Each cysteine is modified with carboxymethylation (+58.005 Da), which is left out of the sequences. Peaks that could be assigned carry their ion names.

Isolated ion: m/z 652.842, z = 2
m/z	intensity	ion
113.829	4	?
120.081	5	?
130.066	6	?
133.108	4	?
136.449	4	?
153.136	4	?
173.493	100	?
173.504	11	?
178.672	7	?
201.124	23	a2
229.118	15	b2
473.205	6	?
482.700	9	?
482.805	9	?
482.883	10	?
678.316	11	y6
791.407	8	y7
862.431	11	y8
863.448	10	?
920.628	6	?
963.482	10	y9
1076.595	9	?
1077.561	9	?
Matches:
1. DILTAIAADLCK	90%
Share of listed intensity explained: 26%
Bonds covered: 5 of 11
Observed mass: 1303.669 Da
Order not fixed by the main ion series: D1-I2, A7-K12

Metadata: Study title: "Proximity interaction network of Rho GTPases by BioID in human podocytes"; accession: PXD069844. The sample was prepared from Homo sapiens. BioID proximity labelling in immortalized human podocytes with BirA-tagged RhoA, Rac1 and Cdc42 baits. Baits cover wild-type, nucleotide-free and constitutively active forms to map interactors of each nucleotide state. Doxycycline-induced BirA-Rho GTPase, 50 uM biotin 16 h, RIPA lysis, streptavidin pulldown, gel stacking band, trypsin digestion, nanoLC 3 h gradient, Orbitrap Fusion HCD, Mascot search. Conditions of this sample: material: immortalized podocytes, streptavidin pulldown; treatment: BioID bait Rac1; genotype: nucleotide-free mutant. Protease for the digest: trypsin. Spectra from Orbitrap Fusion.